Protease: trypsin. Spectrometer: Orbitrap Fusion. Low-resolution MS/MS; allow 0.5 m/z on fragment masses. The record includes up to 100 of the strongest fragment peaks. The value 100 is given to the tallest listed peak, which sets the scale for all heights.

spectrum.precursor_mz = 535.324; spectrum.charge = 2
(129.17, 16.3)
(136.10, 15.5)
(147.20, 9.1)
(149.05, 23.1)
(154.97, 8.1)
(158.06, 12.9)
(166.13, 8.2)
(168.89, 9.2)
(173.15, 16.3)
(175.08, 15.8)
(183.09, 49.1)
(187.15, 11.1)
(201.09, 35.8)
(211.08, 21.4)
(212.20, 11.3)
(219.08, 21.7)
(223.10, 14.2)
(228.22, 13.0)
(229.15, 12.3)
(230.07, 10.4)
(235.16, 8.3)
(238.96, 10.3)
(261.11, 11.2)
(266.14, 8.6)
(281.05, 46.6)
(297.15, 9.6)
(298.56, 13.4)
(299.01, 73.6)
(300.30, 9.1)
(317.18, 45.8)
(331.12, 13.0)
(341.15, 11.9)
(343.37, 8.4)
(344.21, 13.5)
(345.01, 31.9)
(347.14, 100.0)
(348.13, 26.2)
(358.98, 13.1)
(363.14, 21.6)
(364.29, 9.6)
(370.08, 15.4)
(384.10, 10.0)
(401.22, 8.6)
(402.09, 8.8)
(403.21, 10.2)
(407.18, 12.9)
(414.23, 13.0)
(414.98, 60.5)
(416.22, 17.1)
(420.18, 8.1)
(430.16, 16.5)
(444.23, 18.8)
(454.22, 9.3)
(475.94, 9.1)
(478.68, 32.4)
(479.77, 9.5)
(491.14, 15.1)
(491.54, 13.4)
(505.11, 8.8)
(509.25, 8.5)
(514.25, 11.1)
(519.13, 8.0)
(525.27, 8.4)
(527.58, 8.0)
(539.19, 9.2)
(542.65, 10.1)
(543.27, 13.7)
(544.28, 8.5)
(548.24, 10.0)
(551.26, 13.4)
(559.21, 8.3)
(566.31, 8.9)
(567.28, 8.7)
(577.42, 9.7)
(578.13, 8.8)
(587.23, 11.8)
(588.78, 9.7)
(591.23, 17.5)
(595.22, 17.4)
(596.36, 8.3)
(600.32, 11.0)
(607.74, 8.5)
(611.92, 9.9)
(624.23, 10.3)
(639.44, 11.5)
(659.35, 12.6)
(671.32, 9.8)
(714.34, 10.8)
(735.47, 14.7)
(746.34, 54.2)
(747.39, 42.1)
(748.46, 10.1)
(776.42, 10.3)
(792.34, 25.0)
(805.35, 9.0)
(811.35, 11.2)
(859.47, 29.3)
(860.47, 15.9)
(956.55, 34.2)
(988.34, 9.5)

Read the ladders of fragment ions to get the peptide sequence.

In neutral form, the 2+ precursor at m/z 535.324 has a mass of 1068.633 Da.

The y series goes from the C-terminus, and its starting value is water plus a proton (19.018):
y1 147.20: +128.18 = K/Q
y3 317.18: +169.98 = possibly A + V, or G + L/I (order not shown)
y4 416.22: +99.04 = V
y6 659.35: +243.13 = possibly D + K/Q, or E + N, or G + W, or R + S (order not shown)
y7 746.34: +86.99 = S
y8 859.47: +113.13 = L/I
y9 956.55: +97.08 = P
From the last y ion to the whole peptide (MH+): 113.09 = L/I

What the steps support is LPLS(243.13 Da)V(169.98 Da)(K/Q); they leave the rest open. Mass does not tell L from I, so L stands for either.

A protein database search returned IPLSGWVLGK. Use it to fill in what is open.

GW weighs 243.101, for the gap of 243.13.
LG weighs 170.106, for the gap of 169.98.
The whole peptide comes to 1068.633 Da, against 1068.633 measured.

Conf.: high
Fragment matches: 746.34 is y7 | 183.09 is a2 | 317.18 is y3 | 956.55 is y9 | 478.68 is y9²⁺ | 859.47 is y8 | 211.08 is b2 | 416.22 is y4 | 860.47 is y8 iso1 | 659.35 is y6 | 147.20 is y1